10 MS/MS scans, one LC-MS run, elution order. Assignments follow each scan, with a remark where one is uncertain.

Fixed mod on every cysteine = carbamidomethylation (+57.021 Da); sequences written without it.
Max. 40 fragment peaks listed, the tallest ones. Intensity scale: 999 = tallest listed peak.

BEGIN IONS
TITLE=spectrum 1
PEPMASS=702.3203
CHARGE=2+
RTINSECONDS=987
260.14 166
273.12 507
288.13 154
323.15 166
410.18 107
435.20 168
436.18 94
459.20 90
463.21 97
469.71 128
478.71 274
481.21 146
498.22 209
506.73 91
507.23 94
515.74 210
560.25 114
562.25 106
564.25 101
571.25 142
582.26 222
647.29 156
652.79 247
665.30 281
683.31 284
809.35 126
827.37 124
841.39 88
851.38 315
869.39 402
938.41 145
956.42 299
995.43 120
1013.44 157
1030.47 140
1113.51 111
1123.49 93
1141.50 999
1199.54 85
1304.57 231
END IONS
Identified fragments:
1304.57  y10
1141.50  b9
809.35  y7-17
560.25  b4-18
1123.49  b9-18
1113.51  a9
436.18  internal-QYGS
Interpretation: VYWEQQYGSLM
ID confidence: 60%

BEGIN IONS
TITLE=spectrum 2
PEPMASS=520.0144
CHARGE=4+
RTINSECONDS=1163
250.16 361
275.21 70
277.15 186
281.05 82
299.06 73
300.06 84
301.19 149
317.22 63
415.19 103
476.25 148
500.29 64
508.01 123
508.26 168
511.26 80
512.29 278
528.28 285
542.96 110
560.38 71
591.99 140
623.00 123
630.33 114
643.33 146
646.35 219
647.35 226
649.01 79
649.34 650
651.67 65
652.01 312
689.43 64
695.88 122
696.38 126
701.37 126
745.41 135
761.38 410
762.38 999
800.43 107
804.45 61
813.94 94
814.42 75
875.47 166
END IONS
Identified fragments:
275.21  y2
560.38  y5
689.43  y6
804.45  y7
695.88  y12^2+
745.41  y13^2+
813.94  y14^2+
542.96  y14^3+
591.99  y15^3+
649.01  y17^3+
696.38  y12^2+ isotope
Interpretation: MGNFHVSIKEEDEATLKK via the M+1 peak
ID confidence: 55%
Not ruled out: MGN[Deamidated]FHVSIKEEDEATLKK (30%)
Taxon: Myxococcus xanthus

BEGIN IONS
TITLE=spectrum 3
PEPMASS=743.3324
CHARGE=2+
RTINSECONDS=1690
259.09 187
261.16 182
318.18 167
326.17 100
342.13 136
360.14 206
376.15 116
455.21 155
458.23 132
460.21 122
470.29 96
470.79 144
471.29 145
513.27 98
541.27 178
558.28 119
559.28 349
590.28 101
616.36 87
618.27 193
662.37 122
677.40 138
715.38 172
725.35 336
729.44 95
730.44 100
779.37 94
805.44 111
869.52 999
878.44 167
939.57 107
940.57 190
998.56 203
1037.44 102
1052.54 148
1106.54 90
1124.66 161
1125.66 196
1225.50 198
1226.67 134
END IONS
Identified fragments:
1037.44  y9
1225.50  y11
261.16  b2
318.18  b3
259.09  y2-18
Interpretation: FLGMGESMDKLEE
ID confidence: 65%

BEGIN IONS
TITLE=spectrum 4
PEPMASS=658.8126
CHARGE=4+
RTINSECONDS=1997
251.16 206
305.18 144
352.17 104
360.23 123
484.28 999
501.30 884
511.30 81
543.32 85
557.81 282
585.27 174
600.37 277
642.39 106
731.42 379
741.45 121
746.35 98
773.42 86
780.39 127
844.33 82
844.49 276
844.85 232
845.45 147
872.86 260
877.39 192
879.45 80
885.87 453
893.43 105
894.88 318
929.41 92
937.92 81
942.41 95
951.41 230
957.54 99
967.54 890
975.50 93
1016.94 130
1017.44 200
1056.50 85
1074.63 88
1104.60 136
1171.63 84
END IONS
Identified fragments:
305.18  y3
501.30  y5
251.16  y5^2+
600.37  y6
731.42  y7
844.49  y8
877.39  y16^2+
780.39  b7
879.45  b8
894.88  b16^2+
951.41  b17^2+
1016.94  b18^2+
484.28  y5-17
885.87  b16-18^2+
942.41  b17-18^2+
1017.44  b18^2+ isotope
Interpretation: DLATHELVPEEWGGDTIMVPVSAK with a calcium ion in place of two protons (+37.947 Da) (unlocalised)
ID confidence: 40%

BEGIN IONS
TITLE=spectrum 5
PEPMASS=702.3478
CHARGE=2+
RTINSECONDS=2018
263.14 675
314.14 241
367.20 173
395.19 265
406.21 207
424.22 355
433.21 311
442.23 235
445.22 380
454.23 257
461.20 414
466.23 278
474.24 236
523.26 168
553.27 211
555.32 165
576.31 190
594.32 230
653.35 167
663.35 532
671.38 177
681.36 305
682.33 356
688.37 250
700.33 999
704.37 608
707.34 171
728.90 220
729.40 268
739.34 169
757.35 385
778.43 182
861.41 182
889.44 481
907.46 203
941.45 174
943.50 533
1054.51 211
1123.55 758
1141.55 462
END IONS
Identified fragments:
263.14  y2
704.37  y7
943.50  y10
461.20  b4
700.33  b7
757.35  b8
941.45  b10
1054.51  b11
1141.55  b12
682.33  b7-18
739.34  b8-18
1123.55  b12-18
433.21  a4
395.19  internal-PEPA
466.23  internal-PEPAA
Interpretation: FSPEPAAGPSLSIM
ID confidence: 90%
Intensity explained: 52%; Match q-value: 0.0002; Taxon: Myxococcus xanthus; Termini: one end was not made by the enzyme

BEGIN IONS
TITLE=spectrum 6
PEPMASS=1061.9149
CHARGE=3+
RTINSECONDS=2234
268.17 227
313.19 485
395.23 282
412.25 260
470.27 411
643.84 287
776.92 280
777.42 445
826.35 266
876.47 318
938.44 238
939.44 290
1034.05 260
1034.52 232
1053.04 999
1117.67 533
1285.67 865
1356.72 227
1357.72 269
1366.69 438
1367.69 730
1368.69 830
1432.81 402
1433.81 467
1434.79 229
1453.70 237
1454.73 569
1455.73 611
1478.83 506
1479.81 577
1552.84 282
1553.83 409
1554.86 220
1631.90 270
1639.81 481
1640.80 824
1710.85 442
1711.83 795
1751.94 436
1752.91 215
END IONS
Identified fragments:
1285.67  y12
1356.72  y13
1552.84  y15
776.92  y15^2+
1117.67  b11
1432.81  b14
470.27  y4-17
777.42  y15^2+ isotope
1357.72  y13 isotope
1433.81  b14 isotope
Interpretation: APRPLLEVLGAPSMPTPVAPVDGSETLAQLR via the M+1 peak
ID confidence: 60%

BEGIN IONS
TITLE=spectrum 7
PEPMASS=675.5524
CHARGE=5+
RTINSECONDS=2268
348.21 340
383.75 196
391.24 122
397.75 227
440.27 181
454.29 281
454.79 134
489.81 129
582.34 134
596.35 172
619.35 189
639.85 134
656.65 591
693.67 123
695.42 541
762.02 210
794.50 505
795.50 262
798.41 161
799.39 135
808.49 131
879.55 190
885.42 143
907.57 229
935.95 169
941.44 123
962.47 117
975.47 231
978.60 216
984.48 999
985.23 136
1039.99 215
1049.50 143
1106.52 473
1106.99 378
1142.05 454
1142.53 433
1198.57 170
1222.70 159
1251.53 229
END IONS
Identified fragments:
391.24  y3
619.35  y5
885.42  y16^2+
935.95  y17^2+
984.48  y18^2+
1106.52  y20^2+
1142.05  y21^2+
1198.57  y22^2+
879.55  b8
440.27  b8^2+
978.60  b9
489.81  b9^2+
975.47  y18-18^2+
1039.99  y19-18^2+
Interpretation: ALVTRPQLVLADEPTANLDSVTGQNIIDLMK with a calcium ion in place of two protons (+37.947 Da); the site is not settled
ID confidence: 40%

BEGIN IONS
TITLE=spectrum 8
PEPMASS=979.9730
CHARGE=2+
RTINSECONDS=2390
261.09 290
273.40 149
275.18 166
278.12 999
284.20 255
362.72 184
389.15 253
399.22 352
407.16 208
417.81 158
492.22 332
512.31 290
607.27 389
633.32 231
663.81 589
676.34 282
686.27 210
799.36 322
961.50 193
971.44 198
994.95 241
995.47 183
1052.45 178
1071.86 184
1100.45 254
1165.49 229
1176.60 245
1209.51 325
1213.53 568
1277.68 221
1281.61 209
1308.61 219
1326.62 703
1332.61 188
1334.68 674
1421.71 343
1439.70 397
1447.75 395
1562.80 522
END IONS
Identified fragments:
278.12  y2
407.16  y3
633.32  y5
686.27  b7
799.36  b8
1100.45  b11
1213.53  b12
1326.62  b13
1439.70  b14
261.09  y2-17
389.15  y3-18
1308.61  b13-18
Interpretation: AAGDNQELGDELLLIEMQ
ID confidence: 90%
Intensity explained: 38%; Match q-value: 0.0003; Taxon: Myxococcus xanthus; Termini: one end was not made by the enzyme

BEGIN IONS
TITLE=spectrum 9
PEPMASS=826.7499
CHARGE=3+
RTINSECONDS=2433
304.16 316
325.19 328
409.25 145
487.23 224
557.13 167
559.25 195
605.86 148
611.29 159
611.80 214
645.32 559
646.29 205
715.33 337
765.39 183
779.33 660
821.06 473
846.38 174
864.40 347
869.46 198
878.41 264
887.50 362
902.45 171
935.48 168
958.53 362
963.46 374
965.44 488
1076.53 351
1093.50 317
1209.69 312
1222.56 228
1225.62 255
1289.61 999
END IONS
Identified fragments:
304.16  y2
779.33  y7
878.41  y8
965.44  y9
1093.50  y10
1289.61  y12
645.32  y12^2+
646.29  b5
864.40  b7
963.46  b8
1076.53  b9
559.25  y5-64
1225.62  y12-64
846.38  b7-18
325.19  internal-PVQ
Interpretation: EVW[Dioxidation]QAFAVLLPVQSVGVM[Oxidation]GDER
ID confidence: 35%

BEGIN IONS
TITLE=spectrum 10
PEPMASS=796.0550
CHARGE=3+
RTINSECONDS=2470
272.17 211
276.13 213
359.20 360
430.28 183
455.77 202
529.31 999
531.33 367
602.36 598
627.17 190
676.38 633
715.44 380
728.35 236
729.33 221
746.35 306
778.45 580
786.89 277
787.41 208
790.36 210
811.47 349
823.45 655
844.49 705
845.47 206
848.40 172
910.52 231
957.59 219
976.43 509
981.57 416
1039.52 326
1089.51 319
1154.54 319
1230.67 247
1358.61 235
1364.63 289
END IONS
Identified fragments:
272.17  y2
359.20  y3
529.31  y5
676.38  y6
823.45  y7
1039.52  y9
1154.54  y10
1358.61  y12
746.35  b7
728.35  b7-18
729.33  b7-17
276.13  internal-AGF
Interpretation: EGGFLNQPIAGFDSEFFGLSPR via the M+1 peak
ID confidence: 90%
Intensity explained: 41%; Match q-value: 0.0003; Taxon: Myxococcus xanthus

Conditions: The specimen is from Myxococcus xanthus DK 1622. Recorded for this sample: strain: DK1622 background; material: cells. The protein sample was treated with trypsin for digestion. Spectra from Orbitrap Exploris 480, fragmentation method HCD.